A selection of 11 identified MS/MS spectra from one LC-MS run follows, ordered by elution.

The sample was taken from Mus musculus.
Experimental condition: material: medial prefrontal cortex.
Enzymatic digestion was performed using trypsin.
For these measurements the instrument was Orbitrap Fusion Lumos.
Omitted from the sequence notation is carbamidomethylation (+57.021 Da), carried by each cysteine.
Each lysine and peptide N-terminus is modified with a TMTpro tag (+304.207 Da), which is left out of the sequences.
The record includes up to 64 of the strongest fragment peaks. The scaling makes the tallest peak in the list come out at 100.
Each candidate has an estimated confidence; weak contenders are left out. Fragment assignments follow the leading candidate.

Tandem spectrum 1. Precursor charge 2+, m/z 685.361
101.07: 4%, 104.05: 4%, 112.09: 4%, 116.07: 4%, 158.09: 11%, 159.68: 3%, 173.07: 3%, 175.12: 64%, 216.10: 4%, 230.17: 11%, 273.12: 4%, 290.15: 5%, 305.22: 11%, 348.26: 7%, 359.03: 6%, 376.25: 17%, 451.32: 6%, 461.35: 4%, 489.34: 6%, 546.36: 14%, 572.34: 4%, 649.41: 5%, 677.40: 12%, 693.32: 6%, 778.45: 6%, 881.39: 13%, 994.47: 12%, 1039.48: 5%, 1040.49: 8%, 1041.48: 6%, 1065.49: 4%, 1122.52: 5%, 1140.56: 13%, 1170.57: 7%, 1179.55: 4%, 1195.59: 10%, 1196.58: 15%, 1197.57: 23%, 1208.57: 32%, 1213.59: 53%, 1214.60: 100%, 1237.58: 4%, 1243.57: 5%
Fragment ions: 175.12 -> y1+, 290.15 -> y2+, 693.32 -> y6+, 881.39 -> y8+, 994.47 -> y9+, 376.25 -> b1+, 489.34 -> b2+, 546.36 -> b3+, 677.40 -> b4+, 778.45 -> b5+, 1195.59 -> b9+, 158.09 -> y1-NH3+, 273.12 -> y2-NH3+, 348.26 -> a1+, 461.35 -> a2+, 101.07 -> Q immonium, 104.05 -> M immonium, 112.09 -> R-NH3 immonium, 305.22 -> tag ion
Sequences that fit:
1) ALGMTSSQDR (99%)

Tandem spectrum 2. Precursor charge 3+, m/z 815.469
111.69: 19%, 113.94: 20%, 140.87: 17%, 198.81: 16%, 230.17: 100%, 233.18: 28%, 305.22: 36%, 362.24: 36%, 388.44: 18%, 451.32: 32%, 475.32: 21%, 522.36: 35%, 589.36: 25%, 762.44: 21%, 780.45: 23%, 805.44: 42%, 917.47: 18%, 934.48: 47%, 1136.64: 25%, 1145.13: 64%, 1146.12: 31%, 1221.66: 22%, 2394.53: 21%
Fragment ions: 451.32 -> y1+, 522.36 -> y2+, 780.45 -> y4+, 362.24 -> b1+, 475.32 -> b2+, 589.36 -> b3+, 805.44 -> b5+, 934.48 -> b6+, 762.44 -> y4-H2O+, 917.47 -> b6-NH3+, 305.22 -> tag ion
Sequences that fit:
1) GLNTDELGQKEEAK (99%)

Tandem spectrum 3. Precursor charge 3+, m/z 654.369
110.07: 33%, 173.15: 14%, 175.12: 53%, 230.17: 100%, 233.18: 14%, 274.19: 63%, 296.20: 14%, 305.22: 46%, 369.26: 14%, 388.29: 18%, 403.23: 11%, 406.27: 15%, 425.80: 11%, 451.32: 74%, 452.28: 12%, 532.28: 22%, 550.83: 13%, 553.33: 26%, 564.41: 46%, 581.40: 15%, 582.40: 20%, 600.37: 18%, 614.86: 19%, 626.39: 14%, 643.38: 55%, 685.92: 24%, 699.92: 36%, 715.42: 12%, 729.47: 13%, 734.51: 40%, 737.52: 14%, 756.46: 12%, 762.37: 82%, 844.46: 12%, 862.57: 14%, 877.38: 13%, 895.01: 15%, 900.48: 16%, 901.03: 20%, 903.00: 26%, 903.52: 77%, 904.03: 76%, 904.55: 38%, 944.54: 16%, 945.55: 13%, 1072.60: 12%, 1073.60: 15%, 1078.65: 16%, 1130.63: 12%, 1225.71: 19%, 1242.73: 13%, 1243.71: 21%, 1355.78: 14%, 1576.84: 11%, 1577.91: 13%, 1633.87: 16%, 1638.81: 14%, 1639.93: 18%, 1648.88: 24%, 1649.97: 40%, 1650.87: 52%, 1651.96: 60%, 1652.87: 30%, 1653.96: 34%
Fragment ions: 175.12 -> y1+, 274.19 -> y2+, 403.23 -> y3+, 532.28 -> y4+, 762.37 -> y6+, 877.38 -> y7+, 600.37 -> b5++, 715.42 -> b7++, 844.46 -> b9++, 305.22 -> tag ion
Sequences that fit:
1) FSLKDTEEEVR (99%)

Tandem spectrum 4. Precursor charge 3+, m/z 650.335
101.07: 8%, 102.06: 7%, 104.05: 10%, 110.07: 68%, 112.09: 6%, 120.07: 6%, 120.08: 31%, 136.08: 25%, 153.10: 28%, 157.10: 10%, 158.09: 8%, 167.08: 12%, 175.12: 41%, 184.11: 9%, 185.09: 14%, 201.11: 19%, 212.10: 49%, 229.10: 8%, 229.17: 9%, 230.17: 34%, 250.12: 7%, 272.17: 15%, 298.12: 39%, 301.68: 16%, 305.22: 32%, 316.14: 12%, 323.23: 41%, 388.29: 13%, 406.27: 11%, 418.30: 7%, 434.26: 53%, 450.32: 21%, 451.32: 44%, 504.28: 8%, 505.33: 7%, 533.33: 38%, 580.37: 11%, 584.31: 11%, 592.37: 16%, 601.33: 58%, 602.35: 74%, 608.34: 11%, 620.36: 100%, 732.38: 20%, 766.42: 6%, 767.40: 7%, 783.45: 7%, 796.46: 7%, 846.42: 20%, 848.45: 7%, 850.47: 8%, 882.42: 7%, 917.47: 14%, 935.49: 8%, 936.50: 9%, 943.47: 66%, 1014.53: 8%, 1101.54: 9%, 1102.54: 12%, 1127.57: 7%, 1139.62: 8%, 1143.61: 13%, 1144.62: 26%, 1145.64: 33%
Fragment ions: 175.12 -> y1+, 504.28 -> y4+, 601.33 -> y5+, 732.38 -> y6+, 846.42 -> y7+, 943.47 -> y8+, 1101.54 -> y10+, 434.26 -> b1+, 533.33 -> b2+, 620.36 -> b3+, 848.45 -> b5+, 935.49 -> b6+, 158.09 -> y1-NH3+, 584.31 -> y5-NH3+, 602.35 -> b3-H2O+, 917.47 -> b6-H2O+, 406.27 -> a1+, 505.33 -> a2+, 592.37 -> a3+, 157.10 -> int SP-CO, 167.08 -> int SP-H2O, 184.11 -> int PN-CO, 185.09 -> int SP, 201.11 -> int PM-CO, 212.10 -> int PN, 229.10 -> int PM, 298.12 -> int SPM-H2O, 316.14 -> int SPM, 102.06 -> E immonium, 104.05 -> M immonium, 112.09 -> R-NH3 immonium, 305.22 -> tag ion, 936.50 -> b6+ iso1
Sequences that fit:
1) EVSPMSAPNMPSIER (99%)

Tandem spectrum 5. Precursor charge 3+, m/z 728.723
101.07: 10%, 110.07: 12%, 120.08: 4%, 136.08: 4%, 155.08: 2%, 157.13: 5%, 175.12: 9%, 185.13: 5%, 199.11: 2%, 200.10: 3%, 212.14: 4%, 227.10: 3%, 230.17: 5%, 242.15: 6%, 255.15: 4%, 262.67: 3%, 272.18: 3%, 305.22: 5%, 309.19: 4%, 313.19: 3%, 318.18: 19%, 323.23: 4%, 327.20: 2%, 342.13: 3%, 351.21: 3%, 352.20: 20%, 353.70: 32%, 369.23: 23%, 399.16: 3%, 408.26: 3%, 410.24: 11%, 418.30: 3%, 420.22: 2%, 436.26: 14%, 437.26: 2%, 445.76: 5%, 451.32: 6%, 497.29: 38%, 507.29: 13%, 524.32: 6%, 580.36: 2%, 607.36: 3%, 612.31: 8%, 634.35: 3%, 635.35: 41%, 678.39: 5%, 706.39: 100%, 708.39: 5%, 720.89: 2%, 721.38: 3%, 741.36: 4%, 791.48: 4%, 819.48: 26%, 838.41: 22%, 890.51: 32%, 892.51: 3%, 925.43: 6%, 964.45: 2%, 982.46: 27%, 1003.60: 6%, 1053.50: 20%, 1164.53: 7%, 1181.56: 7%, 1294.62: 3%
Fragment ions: 175.12 -> y1+, 272.18 -> y2+, 369.23 -> y3+, 497.29 -> y5+, 612.31 -> y6+, 741.36 -> y7+, 838.41 -> y8+, 925.43 -> y9+, 982.46 -> y10+, 1053.50 -> y11+, 1181.56 -> y12+, 436.26 -> b1+, 507.29 -> b2+, 635.35 -> b3+, 706.39 -> b4+, 819.48 -> b5+, 890.51 -> b6+, 1003.60 -> b7+, 255.15 -> y2-NH3+, 351.21 -> y3-H2O+, 352.20 -> y3-NH3+, 964.45 -> y10-H2O+, 1164.53 -> y12-NH3+, 408.26 -> a1+, 607.36 -> a3+, 678.39 -> a4+, 791.48 -> a5+, 157.13 -> int AL-CO, 185.13 -> int AL, 199.11 -> int PE-CO, 200.10 -> int AQ, 227.10 -> int PE, 242.15 -> int LQ, 313.19 -> int QAL, 342.13 -> int PED, 399.16 -> int PEDG, 101.07 -> Q immonium, 305.22 -> tag ion
Sequences that fit:
1) MAQALALQAGSPEDGAPPR (99%)

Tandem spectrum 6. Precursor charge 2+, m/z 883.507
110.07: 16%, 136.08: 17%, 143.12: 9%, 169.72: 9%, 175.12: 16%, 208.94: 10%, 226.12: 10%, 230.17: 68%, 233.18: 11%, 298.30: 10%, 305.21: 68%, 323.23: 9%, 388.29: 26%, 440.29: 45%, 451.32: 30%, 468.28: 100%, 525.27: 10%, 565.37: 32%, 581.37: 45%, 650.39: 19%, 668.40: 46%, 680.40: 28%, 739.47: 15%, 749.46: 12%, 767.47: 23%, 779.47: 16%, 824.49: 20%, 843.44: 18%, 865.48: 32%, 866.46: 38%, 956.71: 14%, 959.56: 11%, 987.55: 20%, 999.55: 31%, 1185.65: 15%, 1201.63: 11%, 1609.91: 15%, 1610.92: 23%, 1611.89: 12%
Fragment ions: 451.32 -> y1+, 565.37 -> y2+, 680.40 -> y3+, 779.47 -> y4+, 999.55 -> y6+, 1185.65 -> y8+, 468.28 -> b1+, 581.37 -> b2+, 668.40 -> b3+, 767.47 -> b4+, 824.49 -> b5+, 987.55 -> b6+, 650.39 -> b3-H2O+, 749.46 -> b4-H2O+, 440.29 -> a1+, 739.47 -> a4+, 959.56 -> a6+, 136.08 -> Y immonium, 305.21 -> tag ion
Sequences that fit:
1) YISVGYVDNK (99%)

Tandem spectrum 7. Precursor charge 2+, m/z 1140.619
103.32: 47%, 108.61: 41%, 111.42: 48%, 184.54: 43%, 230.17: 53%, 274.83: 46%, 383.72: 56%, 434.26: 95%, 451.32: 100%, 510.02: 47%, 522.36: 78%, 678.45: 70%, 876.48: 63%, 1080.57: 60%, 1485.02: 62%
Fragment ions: 451.32 -> y1+, 522.36 -> y2+, 678.45 -> y4+, 434.26 -> b1+, 876.48 -> b6+, 1080.57 -> b8+
Sequences that fit:
1) ELGQGSFGMVYEGVAK (90%)

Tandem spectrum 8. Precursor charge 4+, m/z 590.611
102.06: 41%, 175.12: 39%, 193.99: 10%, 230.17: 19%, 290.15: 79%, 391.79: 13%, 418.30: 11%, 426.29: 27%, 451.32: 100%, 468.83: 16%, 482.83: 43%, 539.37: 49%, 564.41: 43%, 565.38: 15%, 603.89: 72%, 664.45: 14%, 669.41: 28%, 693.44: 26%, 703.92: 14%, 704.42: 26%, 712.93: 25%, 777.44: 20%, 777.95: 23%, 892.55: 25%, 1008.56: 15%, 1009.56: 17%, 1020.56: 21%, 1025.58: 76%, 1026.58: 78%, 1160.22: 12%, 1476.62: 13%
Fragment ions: 451.32 -> y1+, 564.41 -> y2+, 693.44 -> y3+, 426.29 -> b2++, 482.83 -> b3++, 539.37 -> b4++, 603.89 -> b5++, 669.41 -> b6++, 712.93 -> b7++, 777.44 -> b8++, 703.92 -> b7-H2O++, 704.42 -> b7-NH3++, 102.06 -> E immonium, 777.95 -> b8++ iso1
Sequences that fit:
1) KNLIEMSELEIK (99%)

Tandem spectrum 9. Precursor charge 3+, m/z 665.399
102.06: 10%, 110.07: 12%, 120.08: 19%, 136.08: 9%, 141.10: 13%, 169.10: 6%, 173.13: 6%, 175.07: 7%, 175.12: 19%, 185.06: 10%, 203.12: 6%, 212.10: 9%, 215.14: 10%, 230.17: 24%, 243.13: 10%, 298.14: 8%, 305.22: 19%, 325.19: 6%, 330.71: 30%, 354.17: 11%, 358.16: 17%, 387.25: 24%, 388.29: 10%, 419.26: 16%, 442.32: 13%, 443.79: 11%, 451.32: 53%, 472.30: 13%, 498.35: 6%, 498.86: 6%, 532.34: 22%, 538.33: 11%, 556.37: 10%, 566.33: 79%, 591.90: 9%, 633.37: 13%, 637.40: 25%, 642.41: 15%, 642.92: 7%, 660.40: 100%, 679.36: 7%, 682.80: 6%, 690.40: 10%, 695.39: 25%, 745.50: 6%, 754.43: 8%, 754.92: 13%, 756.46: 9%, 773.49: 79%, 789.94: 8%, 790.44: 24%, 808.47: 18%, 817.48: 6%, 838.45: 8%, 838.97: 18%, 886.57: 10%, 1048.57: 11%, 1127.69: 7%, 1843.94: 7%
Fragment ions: 451.32 -> y1+, 695.39 -> y3+, 808.47 -> y4+, 419.26 -> b1+, 532.34 -> b2+, 660.40 -> b3+, 773.49 -> b4+, 886.57 -> b5+, 756.46 -> b4-NH3+, 358.16 -> int IED, 102.06 -> E immonium, 305.22 -> tag ion
Sequences that fit:
1) NLQLLGATAIEDK (99%)

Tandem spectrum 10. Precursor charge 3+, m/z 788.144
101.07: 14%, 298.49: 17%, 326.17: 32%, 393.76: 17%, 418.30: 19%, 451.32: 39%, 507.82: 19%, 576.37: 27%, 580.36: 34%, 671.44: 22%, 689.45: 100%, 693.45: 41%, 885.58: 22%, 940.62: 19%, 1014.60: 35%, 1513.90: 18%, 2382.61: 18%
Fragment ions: 451.32 -> y1+, 580.36 -> y2+, 693.45 -> y3+, 418.30 -> b1+, 576.37 -> b3+, 689.45 -> b4+, 885.58 -> b6+, 1014.60 -> b7+, 671.44 -> b4-H2O+, 326.17 -> int PVE, 101.07 -> Q immonium
Sequences that fit:
1) IASLPVEVQEVSLLEK (99%)

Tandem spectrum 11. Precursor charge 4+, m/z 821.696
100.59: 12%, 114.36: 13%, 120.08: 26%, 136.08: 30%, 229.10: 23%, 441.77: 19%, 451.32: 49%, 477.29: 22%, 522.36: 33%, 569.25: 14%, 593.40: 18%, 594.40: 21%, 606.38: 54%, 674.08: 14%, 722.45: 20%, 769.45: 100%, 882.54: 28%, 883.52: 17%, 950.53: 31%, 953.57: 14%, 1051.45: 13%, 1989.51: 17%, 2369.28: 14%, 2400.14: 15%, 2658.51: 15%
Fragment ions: 451.32 -> y1+, 522.36 -> y2+, 593.40 -> y3+, 722.45 -> y4+, 950.53 -> y6+, 606.38 -> b3+, 769.45 -> b4+, 882.54 -> b5+, 953.57 -> b6+, 229.10 -> int PM, 120.08 -> F immonium, 136.08 -> Y immonium
Sequences that fit:
1) TSLYLASSASAEFFADIALAPMEAAK (90%)